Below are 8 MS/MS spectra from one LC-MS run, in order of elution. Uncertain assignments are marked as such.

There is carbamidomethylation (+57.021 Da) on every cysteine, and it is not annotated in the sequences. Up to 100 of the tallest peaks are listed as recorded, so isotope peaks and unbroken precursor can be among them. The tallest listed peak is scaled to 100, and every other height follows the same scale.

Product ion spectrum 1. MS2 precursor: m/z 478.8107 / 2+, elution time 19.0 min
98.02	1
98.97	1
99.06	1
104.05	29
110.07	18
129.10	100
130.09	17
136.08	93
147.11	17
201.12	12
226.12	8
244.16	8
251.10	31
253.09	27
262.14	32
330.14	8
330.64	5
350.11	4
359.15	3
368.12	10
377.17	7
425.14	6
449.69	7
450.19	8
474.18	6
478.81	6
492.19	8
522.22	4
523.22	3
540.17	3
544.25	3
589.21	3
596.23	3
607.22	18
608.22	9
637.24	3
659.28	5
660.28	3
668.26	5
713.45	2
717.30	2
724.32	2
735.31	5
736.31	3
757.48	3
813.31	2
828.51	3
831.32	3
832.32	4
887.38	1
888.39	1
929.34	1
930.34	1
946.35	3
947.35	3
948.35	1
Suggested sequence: KATISVLPK [probable]
Molecular formula: C44H81N11O12
Peak labels:
mz,ion
147.11,y1
244.16,y2
757.48,y7
828.51,y8
713.45,b7
129.10,y1-H2O
130.09,y1-NH3
478.81,prec 2+

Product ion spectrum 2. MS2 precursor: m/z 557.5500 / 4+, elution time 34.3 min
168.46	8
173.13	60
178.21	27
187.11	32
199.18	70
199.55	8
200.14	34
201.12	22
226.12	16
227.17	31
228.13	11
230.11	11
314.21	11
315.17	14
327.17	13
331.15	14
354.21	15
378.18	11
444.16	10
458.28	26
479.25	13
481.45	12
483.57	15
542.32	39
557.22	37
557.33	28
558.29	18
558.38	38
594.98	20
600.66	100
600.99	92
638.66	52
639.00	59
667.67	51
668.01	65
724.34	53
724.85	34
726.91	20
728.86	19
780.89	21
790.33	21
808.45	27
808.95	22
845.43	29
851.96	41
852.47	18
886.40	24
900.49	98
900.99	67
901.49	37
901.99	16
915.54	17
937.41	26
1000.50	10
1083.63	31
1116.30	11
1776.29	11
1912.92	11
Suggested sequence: LLSPQKLPEGVKFEPADCAK [probable]
Molecular formula: C100H163N25O30S
Peak labels:
mz,ion
378.18,y3
331.15,y6 2+
790.33,y7
937.41,y8
724.34,y13 2+
780.89,y14 2+
638.66,y17 3+
479.25,y17 4+
667.67,y18 3+
227.17,b2
314.21,b3
200.14,y2-H2O
201.12,y2-NH3
199.18,a2
354.21,internal PQK
444.16,internal PADC
639.00,y17 3+ 13C
668.01,y18 3+ 13C
724.85,y13 2+ 13C

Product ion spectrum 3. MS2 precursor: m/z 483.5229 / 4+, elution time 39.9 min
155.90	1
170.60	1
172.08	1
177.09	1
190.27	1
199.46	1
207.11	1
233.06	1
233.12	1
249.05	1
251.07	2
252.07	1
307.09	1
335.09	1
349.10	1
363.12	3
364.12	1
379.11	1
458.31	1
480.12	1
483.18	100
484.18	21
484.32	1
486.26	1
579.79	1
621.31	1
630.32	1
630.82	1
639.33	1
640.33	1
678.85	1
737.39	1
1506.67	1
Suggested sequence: DLLLEHRDPSTPVIIGR [possible]
Peak labels:
mz,ion
458.31,y4
639.33,b11 2+
737.39,b13 2+
579.79,b10-H2O 2+
630.32,b11-H2O 2+
678.85,b12-H2O 2+
630.82,b11-H2O 2+ 13C

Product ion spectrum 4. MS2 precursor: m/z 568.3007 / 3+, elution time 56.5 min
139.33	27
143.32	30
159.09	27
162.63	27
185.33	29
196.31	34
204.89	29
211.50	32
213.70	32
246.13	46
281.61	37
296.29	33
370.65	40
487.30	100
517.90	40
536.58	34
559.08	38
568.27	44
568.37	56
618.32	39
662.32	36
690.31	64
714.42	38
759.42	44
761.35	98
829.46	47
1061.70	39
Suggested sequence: RGEFEAALDNLGAALR [probable]
Molecular formula: C73H119N23O24
Peak labels:
mz,ion
487.30,y5
714.42,y7
829.46,y8
690.31,b6
761.35,b7
662.32,a6

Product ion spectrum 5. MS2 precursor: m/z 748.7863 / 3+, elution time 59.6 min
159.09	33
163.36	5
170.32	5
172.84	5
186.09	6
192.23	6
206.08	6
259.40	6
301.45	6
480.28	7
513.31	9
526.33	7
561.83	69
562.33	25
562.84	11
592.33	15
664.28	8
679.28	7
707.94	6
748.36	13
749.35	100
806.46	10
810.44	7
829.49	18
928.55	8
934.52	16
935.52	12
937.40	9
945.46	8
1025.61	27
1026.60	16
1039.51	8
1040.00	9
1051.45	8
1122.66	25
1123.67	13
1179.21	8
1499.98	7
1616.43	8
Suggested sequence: KLGLLVGALADAPPVSLQVQVR [possible]
Peak labels:
mz,ion
829.49,y7
928.55,y8
1025.61,y9
513.31,y9 2+
1122.66,y10
561.83,y10 2+
526.33,b11 2+
562.33,y10 2+ 13C
562.84,y10 2+ 13C2
1026.60,y9 13C
1123.67,y10 13C

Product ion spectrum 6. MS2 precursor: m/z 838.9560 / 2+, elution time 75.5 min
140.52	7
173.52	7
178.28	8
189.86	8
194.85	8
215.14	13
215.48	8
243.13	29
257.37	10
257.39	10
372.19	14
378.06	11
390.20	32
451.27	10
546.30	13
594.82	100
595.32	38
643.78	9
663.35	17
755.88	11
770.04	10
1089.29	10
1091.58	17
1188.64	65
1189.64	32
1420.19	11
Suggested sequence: ELFVPPALFPDYLR [probable]
Molecular formula: C83H121N17O20
Peak labels:
mz,ion
451.27,y3
663.35,y5
1091.58,y9
546.30,y9 2+
1188.64,y10
594.82,y10 2+
243.13,b2
390.20,b3
372.19,b3-H2O
215.14,a2
595.32,y10 2+ 13C
1189.64,y10 13C

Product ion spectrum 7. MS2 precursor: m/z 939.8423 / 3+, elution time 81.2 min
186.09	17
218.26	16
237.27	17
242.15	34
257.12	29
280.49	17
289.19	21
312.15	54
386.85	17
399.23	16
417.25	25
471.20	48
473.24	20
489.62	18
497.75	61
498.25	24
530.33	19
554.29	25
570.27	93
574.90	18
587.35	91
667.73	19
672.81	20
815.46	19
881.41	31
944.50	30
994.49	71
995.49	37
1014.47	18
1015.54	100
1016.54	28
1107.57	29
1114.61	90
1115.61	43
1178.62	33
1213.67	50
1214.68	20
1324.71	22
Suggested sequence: GFHEVPVDIIAGQIQVVAEDIGIQAAK [confident]
Molecular formula: C127H205N33O39
Peak labels:
mz,ion
289.19,y3
417.25,y4
530.33,y5
587.35,y6
815.46,y8
944.50,y9
1015.54,y10
1114.61,y11
1213.67,y12
471.20,b4
570.27,b5
881.41,b8
994.49,b9
497.75,b9 2+
1107.57,b10
554.29,b10 2+
1178.62,b11
399.23,y4-H2O
1324.71,y13-NH3
186.09,internal GQ
242.15,internal QI
257.12,internal AGQ
312.15,internal PVD
498.25,b9 2+ 13C
995.49,b9 13C
1016.54,y10 13C
1115.61,y11 13C
1214.68,y12 13C

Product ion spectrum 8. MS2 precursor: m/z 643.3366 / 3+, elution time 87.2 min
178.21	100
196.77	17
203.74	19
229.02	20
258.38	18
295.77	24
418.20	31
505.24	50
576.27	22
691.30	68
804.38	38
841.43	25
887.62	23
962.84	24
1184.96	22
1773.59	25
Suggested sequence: VGELVEDVVALIDASGADR [probable]
Molecular formula: C82H138N22O31
Peak labels:
mz,ion
418.20,y4
505.24,y5
576.27,y6
691.30,y7
804.38,y8
841.43,b8

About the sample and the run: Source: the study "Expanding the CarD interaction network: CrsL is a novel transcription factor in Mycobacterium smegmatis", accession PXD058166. Taxon: Mycolicibacterium smegmatis. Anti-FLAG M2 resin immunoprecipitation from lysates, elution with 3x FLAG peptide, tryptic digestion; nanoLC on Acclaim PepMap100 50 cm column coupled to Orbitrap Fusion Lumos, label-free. The sample: material: cells; genotype: ApeB-FLAG; treatment: anhydrotetracycline induction; dose: 10 ng/mL anhydrotetracycline; time: stationary phase (24 h); medium: Middlebrook 7H9 with 0.2% glycerol and 0.05% Tween 80; extract: anti-FLAG immunoprecipitation eluate. Proteins were subjected to digestion with trypsin. These are HCD spectra acquired on Orbitrap Fusion Lumos.